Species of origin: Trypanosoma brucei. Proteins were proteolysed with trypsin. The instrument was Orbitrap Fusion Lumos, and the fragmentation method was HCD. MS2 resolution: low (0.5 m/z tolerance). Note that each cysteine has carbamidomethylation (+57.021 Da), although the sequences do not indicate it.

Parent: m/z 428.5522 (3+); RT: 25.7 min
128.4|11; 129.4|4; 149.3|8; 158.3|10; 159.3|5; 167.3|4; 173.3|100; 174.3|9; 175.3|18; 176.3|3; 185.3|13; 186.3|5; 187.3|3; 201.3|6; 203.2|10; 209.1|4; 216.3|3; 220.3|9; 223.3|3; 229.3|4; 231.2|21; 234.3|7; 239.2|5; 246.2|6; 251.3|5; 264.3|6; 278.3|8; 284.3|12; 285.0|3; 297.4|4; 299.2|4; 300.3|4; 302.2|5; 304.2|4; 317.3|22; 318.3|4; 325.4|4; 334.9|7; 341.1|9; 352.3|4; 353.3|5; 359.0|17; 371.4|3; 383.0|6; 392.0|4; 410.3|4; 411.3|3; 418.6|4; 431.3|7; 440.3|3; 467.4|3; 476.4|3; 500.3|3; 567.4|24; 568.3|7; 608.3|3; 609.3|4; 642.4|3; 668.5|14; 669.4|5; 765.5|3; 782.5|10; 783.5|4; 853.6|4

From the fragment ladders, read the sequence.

The uncharged mass of the precursor at m/z 428.5522 (3+) is 1282.635 Da.

y series, C-terminal end first, starting from the mass of water plus a proton (19.018):
y1 175.3: +156.3 = R
y2 246.2: +70.9 = A
y3 317.3: +71.1 = A
y5 567.4: +250.1 = a gap consistent with H + L/I, or S + Y
y6 668.5: +101.1 = T
y7 782.5: +114.0 = N
y8 853.6: +71.1 = A
What remains between the final y ion and the whole peptide (MH+)? 430.0 = a gap that this step does not resolve

Start at 1.007 (a proton) and follow the b series from the N-terminus:
b2 201.3: +200.3 = a gap consistent with A + E, or L/I + S, or T + V
b4 431.3: +230.0 = a gap consistent with D + D, or E + T, or M + V

What the steps support is {200.3}{230.0}ANT{250.1}AAR; they leave the rest open.

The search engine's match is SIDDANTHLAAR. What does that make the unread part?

- SI: calculated 200.116, observed 200.3
- DD: calculated 230.054, observed 230.0
- HL: calculated 250.143, observed 250.1
Total: 1282.627 Da calculated, 1282.635 Da from the precursor.

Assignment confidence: firm, 99%
Matched peaks: {"y1 +R": 175.3, "y2 +A": 246.2, "y3 +A": 317.3, "y5 +HL": 567.4, "y5++": 284.3, "y6 +T": 668.5, "y6++": 334.9, "y7 +N": 782.5, "y7++": 392.0, "y8 +A": 853.6, "b2 +SI": 201.3, "b4 +DD": 431.3, "y2-NH3": 229.3, "a2": 173.3, "y5 iso1": 568.3, "y6 iso1": 669.4, "y7 iso1": 783.5}